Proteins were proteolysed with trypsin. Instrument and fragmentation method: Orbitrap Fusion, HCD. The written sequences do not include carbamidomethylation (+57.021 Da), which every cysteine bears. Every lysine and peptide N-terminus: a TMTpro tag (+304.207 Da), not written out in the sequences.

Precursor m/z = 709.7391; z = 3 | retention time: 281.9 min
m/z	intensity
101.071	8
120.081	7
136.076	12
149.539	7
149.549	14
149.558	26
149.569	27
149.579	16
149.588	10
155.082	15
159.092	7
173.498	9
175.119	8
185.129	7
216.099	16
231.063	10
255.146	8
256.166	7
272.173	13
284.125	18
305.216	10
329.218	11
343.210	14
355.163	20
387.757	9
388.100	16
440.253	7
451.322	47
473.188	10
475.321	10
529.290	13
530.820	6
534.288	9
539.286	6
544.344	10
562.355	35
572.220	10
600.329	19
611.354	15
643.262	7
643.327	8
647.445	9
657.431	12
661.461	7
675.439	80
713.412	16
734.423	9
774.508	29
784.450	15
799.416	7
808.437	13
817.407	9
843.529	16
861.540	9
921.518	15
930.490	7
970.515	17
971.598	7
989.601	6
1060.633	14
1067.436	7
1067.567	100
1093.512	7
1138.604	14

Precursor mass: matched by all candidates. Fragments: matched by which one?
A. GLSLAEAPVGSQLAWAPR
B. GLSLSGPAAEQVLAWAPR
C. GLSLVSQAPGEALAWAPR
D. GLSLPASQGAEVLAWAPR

C - GLSLVSQAPGEALAWAPR. b and y ions matched: 9 for A, 9 for B, 18 for C and 10 for D.

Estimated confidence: high, 90%
Labelled peaks: 101.071 [immonium Q] | 155.082 [internal PG] | 159.092 [immonium W] | 175.119 [y1] | 185.129 [internal AL] | 216.099 [internal SQ] | 255.146 [y2-17] | 256.166 [internal ALA] | 272.173 [y2] | 284.125 [internal PGE] | 305.216 [intact tag] | 343.210 [y3] | 355.163 [internal APGE] | 475.321 [b2] | 529.290 [y4] | 534.288 [y10(2+)] | 539.286 [internal PGEALA] | 544.344 [b3-18] | 562.355 [b3] | 600.329 [y5] | 647.445 [a4] | 657.431 [b4-18] | 675.439 [b4] | 713.412 [y6] | 774.508 [b5] | 784.450 [y7] | 843.529 [b6-18] | 861.540 [b6] | 970.515 [y9] | 971.598 [b7-18] | 989.601 [b7] | 1060.633 [b8] | 1067.567 [y10] | 1138.604 [y11]